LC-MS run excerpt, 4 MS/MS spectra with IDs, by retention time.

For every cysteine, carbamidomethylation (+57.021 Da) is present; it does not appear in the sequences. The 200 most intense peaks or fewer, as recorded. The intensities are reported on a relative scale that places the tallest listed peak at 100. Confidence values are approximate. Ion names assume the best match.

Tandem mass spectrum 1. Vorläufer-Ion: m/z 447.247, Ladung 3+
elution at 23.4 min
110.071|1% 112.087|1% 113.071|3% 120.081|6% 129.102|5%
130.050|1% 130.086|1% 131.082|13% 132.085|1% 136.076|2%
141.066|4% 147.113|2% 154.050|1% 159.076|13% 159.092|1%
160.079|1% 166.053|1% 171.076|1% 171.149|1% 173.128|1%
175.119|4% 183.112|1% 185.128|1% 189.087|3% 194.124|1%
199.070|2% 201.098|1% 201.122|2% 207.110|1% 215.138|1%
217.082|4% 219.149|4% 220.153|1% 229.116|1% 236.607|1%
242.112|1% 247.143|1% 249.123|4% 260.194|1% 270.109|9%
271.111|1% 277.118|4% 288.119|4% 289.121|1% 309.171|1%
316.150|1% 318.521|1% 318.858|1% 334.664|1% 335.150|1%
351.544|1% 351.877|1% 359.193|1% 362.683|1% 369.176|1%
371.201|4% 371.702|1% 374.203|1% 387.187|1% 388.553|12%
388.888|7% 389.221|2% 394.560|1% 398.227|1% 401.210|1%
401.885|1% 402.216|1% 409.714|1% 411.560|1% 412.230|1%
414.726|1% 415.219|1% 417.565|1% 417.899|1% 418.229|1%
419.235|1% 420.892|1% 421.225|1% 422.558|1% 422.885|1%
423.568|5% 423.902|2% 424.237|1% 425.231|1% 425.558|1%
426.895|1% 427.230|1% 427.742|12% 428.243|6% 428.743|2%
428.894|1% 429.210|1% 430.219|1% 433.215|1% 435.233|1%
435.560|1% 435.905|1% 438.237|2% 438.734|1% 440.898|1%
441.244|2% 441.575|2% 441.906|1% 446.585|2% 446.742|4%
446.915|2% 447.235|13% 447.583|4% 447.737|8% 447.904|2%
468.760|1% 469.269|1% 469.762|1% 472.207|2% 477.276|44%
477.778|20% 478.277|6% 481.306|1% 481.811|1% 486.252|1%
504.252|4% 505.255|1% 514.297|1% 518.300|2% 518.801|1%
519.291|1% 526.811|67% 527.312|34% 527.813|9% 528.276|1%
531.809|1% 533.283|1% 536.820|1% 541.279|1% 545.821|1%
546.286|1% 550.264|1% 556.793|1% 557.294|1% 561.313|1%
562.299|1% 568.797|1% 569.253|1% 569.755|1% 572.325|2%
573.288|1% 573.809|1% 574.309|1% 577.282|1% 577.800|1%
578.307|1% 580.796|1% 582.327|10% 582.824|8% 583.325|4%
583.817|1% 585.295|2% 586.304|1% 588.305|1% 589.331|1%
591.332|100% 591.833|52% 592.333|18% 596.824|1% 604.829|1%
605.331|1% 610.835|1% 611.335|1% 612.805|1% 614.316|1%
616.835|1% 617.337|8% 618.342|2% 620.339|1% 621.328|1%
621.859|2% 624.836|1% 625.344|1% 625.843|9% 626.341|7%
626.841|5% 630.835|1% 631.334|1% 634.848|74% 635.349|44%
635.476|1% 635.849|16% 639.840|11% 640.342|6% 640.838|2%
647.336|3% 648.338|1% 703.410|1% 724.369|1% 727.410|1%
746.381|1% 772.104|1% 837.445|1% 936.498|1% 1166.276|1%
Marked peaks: y(1) 175.119; y(2) 335.150; y(3) 472.207; y(3)^2 236.607; y(4) 585.295; y(5)^2 371.201; y(6)^2 427.742; y(7)^2 477.276; y(8)^2 526.811; y(8)^3 351.544; y(9)^2 591.332; y(9)^3 394.560; y(10)^2 634.848; y(10)^3 423.568; b(2) 159.076; b(3) 288.119; b(4) 387.187; b(5) 486.252; y(5)-NH3 724.369; y(6)-NH3 837.445; y(7)-NH3^2 468.760; y(8)-NH3^2 518.300; y(9)-H2O^2 582.327; y(10)-H2O^2 625.843; b(2)-H2O 141.066; b(3)-H2O 270.109; b(4)-H2O 369.176; a(2) 131.082; a(4) 359.193; p-H2O^3 441.244; int(SE-CO) 189.087; int(SE-H2O) 199.070; int(EV-CO) 201.122; int(SE) 217.082; int(EV) 229.116; int(SEV) 316.150; int(SEVV) 415.219; immonium H 110.071; immonium R-NH3 112.087; a(2) isotope 132.085; b(2) isotope 160.079; b(3)-H2O isotope 271.111; b(3) isotope 289.121; y(8)^3 isotope 351.877; y(5)^2 isotope 371.702; y(10)^3 isotope 423.902; y(10)^3 2nd isotope 424.237; y(6)^2 isotope 428.243; y(6)^2 2nd isotope 428.743; p-H2O^3 isotope 441.575; p-H2O^3 2nd isotope 441.906; y(7)^2 isotope 477.778; y(7)^2 2nd isotope 478.277; y(8)-NH3^2 isotope 518.801; y(8)^2 isotope 527.312; y(8)^2 2nd isotope 527.813; y(9)-H2O^2 isotope 582.824; y(9)-H2O^2 2nd isotope 583.325; y(9)^2 isotope 591.833; y(9)^2 2nd isotope 592.333; y(10)-H2O^2 isotope 626.341; y(10)-H2O^2 2nd isotope 626.841; y(10)^2 isotope 635.349; y(10)^2 2nd isotope 635.849
Suggested sequence: ASEVVLRIHCR
How sure: near certain, 99%
Runners-up: none found
Monoisotopic mass: 1338.7190 Da

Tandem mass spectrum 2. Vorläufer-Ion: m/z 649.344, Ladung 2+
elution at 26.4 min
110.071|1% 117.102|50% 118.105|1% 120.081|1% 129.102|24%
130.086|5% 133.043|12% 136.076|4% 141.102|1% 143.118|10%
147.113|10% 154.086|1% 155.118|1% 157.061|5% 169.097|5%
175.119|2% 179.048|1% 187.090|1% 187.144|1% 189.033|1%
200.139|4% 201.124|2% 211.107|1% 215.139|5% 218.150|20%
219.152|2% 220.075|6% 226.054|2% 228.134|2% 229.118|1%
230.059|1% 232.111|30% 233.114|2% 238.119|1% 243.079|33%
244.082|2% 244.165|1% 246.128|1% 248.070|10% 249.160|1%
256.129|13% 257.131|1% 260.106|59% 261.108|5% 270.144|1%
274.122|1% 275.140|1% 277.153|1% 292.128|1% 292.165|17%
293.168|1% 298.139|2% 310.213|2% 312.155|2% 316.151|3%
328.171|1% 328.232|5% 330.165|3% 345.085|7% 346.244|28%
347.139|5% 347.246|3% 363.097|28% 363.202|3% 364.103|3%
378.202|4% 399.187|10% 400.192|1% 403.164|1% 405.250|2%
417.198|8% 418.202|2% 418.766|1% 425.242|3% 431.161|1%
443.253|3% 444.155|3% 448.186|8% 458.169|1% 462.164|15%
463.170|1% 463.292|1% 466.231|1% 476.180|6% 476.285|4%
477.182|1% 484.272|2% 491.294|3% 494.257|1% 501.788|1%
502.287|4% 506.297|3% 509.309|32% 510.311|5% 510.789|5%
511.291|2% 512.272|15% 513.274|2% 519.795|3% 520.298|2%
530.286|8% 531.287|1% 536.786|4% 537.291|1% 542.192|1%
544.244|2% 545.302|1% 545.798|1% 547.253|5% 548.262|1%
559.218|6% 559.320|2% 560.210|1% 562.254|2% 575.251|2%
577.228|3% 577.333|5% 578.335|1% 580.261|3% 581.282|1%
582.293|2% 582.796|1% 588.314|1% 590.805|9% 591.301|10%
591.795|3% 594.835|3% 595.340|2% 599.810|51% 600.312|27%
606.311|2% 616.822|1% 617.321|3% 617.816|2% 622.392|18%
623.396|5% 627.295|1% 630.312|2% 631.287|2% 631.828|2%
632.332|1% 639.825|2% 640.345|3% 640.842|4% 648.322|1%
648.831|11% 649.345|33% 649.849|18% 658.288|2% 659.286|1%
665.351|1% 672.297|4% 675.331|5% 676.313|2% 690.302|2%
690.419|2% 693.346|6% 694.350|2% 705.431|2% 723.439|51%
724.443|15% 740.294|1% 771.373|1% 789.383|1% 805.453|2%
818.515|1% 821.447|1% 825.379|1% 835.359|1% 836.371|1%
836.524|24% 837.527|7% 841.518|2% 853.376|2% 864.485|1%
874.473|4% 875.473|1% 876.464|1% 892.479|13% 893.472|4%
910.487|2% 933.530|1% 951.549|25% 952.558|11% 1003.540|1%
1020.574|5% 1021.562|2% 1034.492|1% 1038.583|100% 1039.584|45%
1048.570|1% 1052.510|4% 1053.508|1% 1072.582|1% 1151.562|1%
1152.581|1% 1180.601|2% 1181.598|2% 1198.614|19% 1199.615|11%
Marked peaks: y(1) 147.113; y(2) 218.150; y(3) 346.244; y(4) 509.309; y(5) 622.392; y(6) 723.439; y(7) 836.524; y(7)^2 418.766; y(8) 951.549; y(9) 1038.583; y(9)^2 519.795; y(10) 1198.614; y(10)^2 599.810; b(2) 260.106; b(3) 347.139; b(4) 462.164; b(5) 575.251; b(7) 789.383; y(1)-H2O 129.102; y(1)-NH3 130.086; y(2)-H2O 200.139; y(2)-NH3 201.124; y(3)-H2O 328.232; y(4)-H2O 491.294; y(6)-H2O 705.431; y(7)-H2O 818.515; y(9)-H2O 1020.574; y(9)-NH3 1021.562; y(9)-H2O^2 510.789; y(10)-H2O 1180.601; y(10)-H2O^2 590.805; y(10)-NH3^2 591.301; b(4)-H2O 444.155; b(6)-H2O 658.288; b(7)-H2O 771.373; a(2) 232.111; a(5) 547.253; p-H2O^2 640.345; p^2 649.345; int(IT-CO) 187.144; int(IT) 215.139; int(CS-CO) 220.075; int(DI) 229.118; int(CS-H2O) 230.059; int(CS) 248.070; int(LY-CO) 249.160; int(LY) 277.153; int(YK) 292.165; int(SDI-H2O) 298.139; int(DIT-H2O) 312.155; int(SDI) 316.151; int(DIT) 330.165; int(CSD-H2O) 345.085; int(CSD) 363.097; int(YKA) 363.202; int(TLY) 378.202; int(LYK) 405.250; int(SDIT) 417.198; int(DITL) 443.253; int(CSDI) 476.180; int(LYKA) 476.285; int(TLYK) 506.297; immonium C(cam) 133.043; immonium Y 136.076; y(2) isotope 219.152; a(2) isotope 233.114; b(2) isotope 261.108; int(YK) isotope 293.168; y(3) isotope 347.246; int(CSD) isotope 364.103; int(SDIT) isotope 418.202; b(4) isotope 463.170; int(CSDI) isotope 477.182; y(4) isotope 510.311; y(9)-H2O^2 isotope 511.291; y(9)^2 isotope 520.298; a(5) isotope 548.262; y(10)^2 isotope 600.312; y(5) isotope 623.396; p-H2O^2 isotope 640.842; p^2 isotope 649.849; b(6)-H2O isotope 659.286; y(6) isotope 724.443; y(7) isotope 837.527; y(8) isotope 952.558; y(9) isotope 1039.584; y(10)-H2O isotope 1181.598; y(10) isotope 1199.615
Suggested sequence: VCSDITLYKAK
How sure: near certain, 99%
Runners-up: none found
Monoisotopic mass: 1296.6748 Da

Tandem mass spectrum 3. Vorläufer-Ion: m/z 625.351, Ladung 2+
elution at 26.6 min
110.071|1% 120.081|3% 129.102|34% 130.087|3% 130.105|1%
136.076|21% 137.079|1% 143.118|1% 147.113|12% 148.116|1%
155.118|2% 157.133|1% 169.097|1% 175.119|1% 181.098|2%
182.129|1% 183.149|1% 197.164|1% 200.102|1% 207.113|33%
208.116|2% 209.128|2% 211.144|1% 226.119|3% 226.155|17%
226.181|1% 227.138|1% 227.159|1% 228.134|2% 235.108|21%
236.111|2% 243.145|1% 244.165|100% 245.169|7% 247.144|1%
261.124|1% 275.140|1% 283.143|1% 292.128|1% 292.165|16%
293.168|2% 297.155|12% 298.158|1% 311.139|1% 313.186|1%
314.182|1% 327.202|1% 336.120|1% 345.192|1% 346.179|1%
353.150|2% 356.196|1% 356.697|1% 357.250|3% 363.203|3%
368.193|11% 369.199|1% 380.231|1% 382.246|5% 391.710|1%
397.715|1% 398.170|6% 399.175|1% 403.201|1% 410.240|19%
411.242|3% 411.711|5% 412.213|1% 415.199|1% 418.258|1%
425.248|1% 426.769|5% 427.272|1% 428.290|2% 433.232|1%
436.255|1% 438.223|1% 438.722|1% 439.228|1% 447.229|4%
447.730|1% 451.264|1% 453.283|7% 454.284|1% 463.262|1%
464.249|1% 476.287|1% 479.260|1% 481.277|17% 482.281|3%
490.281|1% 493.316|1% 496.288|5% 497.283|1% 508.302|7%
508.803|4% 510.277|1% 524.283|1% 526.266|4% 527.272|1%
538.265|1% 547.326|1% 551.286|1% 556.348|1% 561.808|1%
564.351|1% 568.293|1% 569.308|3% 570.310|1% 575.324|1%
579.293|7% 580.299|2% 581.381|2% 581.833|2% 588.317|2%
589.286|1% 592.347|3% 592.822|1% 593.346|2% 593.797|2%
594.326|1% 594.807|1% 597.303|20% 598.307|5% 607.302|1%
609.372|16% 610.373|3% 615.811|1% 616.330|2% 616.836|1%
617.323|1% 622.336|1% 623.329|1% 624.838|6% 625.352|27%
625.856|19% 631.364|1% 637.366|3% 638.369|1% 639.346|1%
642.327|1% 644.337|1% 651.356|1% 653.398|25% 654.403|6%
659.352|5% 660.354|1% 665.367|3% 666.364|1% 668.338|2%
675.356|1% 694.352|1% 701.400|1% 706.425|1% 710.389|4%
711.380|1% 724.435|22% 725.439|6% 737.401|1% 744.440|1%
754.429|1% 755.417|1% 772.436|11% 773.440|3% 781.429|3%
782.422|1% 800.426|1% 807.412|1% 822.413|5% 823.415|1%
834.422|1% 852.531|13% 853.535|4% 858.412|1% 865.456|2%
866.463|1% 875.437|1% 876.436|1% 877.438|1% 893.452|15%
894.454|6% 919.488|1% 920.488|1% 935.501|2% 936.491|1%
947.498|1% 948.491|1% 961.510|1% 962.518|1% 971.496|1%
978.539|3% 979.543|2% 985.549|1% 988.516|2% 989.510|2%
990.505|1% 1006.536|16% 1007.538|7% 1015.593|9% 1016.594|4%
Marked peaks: y(1) 147.113; y(2) 244.165; y(3) 357.250; y(4) 428.290; y(5) 556.348; y(6) 653.398; y(6)^2 327.202; y(7) 724.435; y(8) 852.531; y(8)^2 426.769; y(9) 1015.593; y(9)^2 508.302; y(10)^2 581.833; b(2) 235.108; b(3) 398.170; b(4) 526.266; b(5) 597.303; b(6) 694.352; b(7) 822.413; b(7)^2 411.711; b(8) 893.452; b(8)^2 447.229; b(9) 1006.536; y(1)-H2O 129.102; y(1)-NH3 130.087; y(2)-H2O 226.155; y(2)-NH3 227.138; y(8)-NH3^2 418.258; b(5)-H2O 579.293; b(7)-NH3^2 403.201; b(8)-H2O 875.437; b(8)-H2O^2 438.223; b(9)-H2O 988.516; a(2) 207.113; a(5) 569.308; a(6) 666.364; a(8) 865.456; a(9) 978.539; p^2 625.352; int(AP) 169.097; int(IP-CO) 183.149; int(QA) 200.102; int(IP) 211.144; int(PQ) 226.119; int(FY-CO) 283.143; int(YK) 292.165; int(APQ) 297.155; int(FY) 311.139; int(QAI) 313.186; int(YKA) 363.203; int(APQA) 368.193; int(PQAI) 410.240; int(KAPQ) 425.248; immonium F 120.081; immonium Y 136.076; y(1)-H2O isotope 130.105; immonium Y isotope 137.079; y(1) isotope 148.116; a(2) isotope 208.116; y(2)-H2O isotope 227.159; b(2) isotope 236.111; y(2) isotope 245.169; int(YK) isotope 293.168; int(APQ) isotope 298.158; int(APQA) isotope 369.199; b(3) isotope 399.175; int(PQAI) isotope 411.242; b(7)^2 isotope 412.213; y(8)^2 isotope 427.272; b(8)-H2O^2 isotope 438.722; b(8)^2 isotope 447.730; y(9)^2 isotope 508.803; b(4) isotope 527.272; a(5) isotope 570.310; b(5)-H2O isotope 580.299; b(5) isotope 598.307; p^2 isotope 625.856; y(6) isotope 654.403; y(7) isotope 725.439; b(7) isotope 823.415; y(8) isotope 853.535; a(8) isotope 866.463; b(8) isotope 894.454; a(9) isotope 979.543; b(9) isotope 1007.538; y(9) isotope 1016.594
Suggested sequence: SFYKAPQAIPK
How sure: near certain, 99%
Runners-up: none found
Monoisotopic mass: 1248.6867 Da

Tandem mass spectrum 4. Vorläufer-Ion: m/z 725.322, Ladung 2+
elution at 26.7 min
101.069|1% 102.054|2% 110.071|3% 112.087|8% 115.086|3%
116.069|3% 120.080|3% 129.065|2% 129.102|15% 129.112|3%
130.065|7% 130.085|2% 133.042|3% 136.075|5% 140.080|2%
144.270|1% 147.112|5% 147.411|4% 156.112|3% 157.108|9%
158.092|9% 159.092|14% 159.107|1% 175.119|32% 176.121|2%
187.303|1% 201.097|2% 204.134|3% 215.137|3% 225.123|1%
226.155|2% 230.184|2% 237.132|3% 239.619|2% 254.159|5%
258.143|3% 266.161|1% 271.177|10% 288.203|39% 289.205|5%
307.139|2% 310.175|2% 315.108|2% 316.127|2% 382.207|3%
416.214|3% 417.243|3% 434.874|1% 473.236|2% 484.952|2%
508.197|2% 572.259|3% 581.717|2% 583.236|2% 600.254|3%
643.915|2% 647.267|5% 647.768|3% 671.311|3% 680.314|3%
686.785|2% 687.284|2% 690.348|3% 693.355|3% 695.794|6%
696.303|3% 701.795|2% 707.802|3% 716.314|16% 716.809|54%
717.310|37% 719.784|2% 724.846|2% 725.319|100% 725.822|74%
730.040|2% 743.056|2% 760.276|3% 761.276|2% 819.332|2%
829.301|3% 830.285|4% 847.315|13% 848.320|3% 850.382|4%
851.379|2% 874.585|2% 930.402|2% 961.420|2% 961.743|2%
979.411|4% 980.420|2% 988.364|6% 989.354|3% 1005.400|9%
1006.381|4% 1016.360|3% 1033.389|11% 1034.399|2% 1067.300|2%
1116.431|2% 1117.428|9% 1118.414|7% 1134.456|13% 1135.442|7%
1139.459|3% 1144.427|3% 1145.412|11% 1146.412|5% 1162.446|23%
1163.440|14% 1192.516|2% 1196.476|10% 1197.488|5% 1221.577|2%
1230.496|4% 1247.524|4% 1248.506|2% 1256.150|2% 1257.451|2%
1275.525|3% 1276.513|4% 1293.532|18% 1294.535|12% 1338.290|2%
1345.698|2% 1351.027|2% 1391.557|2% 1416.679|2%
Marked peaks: y(1) 175.119; y(2) 288.203; y(3) 417.243; y(5) 690.348; y(6) 850.382; y(7) 979.411; y(8) 1139.459; y(9) 1196.476; y(10) 1293.532; y(10)^2 647.267; b(2) 254.159; b(5) 600.254; b(6) 760.276; b(7) 847.315; b(8) 1033.389; b(9) 1162.446; b(9)^2 581.717; b(10) 1275.525; y(1)-H2O 157.108; y(1)-NH3 158.092; y(2)-NH3 271.177; y(7)-H2O 961.420; y(10)-NH3 1276.513; b(2)-NH3 237.132; b(5)-NH3 583.236; b(7)-H2O 829.301; b(7)-NH3 830.285; b(8)-NH3 1016.360; b(8)-H2O^2 508.197; b(9)-H2O 1144.427; b(9)-NH3 1145.412; a(1) 129.112; a(5) 572.259; a(8) 1005.400; a(10) 1247.524; p-H2O^2 716.314; p-NH3^2 716.809; p^2 725.319; int(PGC) 315.108; int(WE) 316.127; immonium E 102.054; immonium R-NH3 112.087; immonium C(cam) 133.042; immonium W 159.092; y(1) isotope 176.121; y(2) isotope 289.205; y(10)^2 isotope 647.768; p-NH3^2 isotope 717.310; p^2 isotope 725.822; b(6) isotope 761.276; b(7) isotope 848.320; y(6) isotope 851.379; y(7) isotope 980.420; b(8) isotope 1034.399; b(9)-NH3 isotope 1146.412; b(9) isotope 1163.440; y(9) isotope 1197.488; y(10) isotope 1294.535
Suggested sequence: RPGCECSWELR
How sure: near certain, 99%
Runners-up: none found
Monoisotopic mass: 1448.6289 Da

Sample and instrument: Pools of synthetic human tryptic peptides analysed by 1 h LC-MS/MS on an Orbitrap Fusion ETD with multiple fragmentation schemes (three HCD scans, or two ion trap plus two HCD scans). Conditions of this sample: run type: standard. For these spectra the fragmentation method was HCD. The peptides are synthetic standards.